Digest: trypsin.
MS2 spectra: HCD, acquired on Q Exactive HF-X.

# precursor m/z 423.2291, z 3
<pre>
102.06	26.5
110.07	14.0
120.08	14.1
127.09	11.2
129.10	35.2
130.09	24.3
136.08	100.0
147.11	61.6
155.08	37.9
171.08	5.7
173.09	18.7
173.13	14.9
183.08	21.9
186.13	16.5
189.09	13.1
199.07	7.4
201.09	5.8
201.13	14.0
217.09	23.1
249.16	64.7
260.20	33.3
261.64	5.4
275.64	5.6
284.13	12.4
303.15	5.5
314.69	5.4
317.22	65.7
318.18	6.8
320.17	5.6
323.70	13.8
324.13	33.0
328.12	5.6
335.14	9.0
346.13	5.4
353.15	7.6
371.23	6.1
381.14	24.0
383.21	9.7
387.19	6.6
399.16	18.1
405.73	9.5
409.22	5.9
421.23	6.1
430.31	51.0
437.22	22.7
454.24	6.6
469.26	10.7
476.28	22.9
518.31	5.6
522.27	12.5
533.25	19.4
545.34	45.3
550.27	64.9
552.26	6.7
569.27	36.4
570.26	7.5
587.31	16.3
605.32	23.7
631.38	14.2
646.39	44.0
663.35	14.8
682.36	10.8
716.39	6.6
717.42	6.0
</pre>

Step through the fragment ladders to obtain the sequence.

The precursor appears at m/z 423.2291 with charge 3+; its neutral mass is 1266.665 Da.

y fragments, read from the C-terminus, starting with one water and one proton (19.018):
y1 147.11: +128.09 = K
y2 260.20: +113.09 = L/I
y4 476.28: +216.08 = possibly D + T, or E + S (order not shown)
y5 605.32: +129.04 = E
What is left from the last y ion to MH+: 662.35 = unidentified residues

b series from the N-terminal end, starting value H+ (1.007):
b2 320.17: +319.16 = possibly R + Y (order not shown)
b3 421.23: +101.06 = T
b4 550.27: +129.04 = E
b5 663.35: +113.08 = L/I

Combined: [319.16 Da]TELE[216.08 Da]LK. These steps give only the mass of each gap. L is written for L/I.

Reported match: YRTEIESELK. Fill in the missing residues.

YR accounts for the 319.16 gap (calc. 319.164).
SE accounts for the 216.08 gap (calc. 216.075).
Calculated mass 1266.646 Da; observed 1266.665 Da.

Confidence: near certain
Peak assignments: 102.06 -> imm. E | 129.10 -> y1-H2O | 130.09 -> y1-NH3 | 136.08 -> imm. Y | 147.11 -> y1 | 260.20 -> y2 | 275.64 -> b4²⁺ | 303.15 -> b2-NH3 | 320.17 -> b2 | 328.12 -> internal ESE-H2O | 346.13 -> internal ESE | 371.23 -> y3-H2O | 421.23 -> b3 | 476.28 -> y4 | 522.27 -> a4 | 550.27 -> b4 | 587.31 -> y5-H2O | 605.32 -> y5 | 663.35 -> b5
Probable second peptide in the scan: YIDAHLN (2+, m/z 423.22): 383.21 -> y3 | 454.24 -> y4 | 569.27 -> y5 | 682.36 -> y6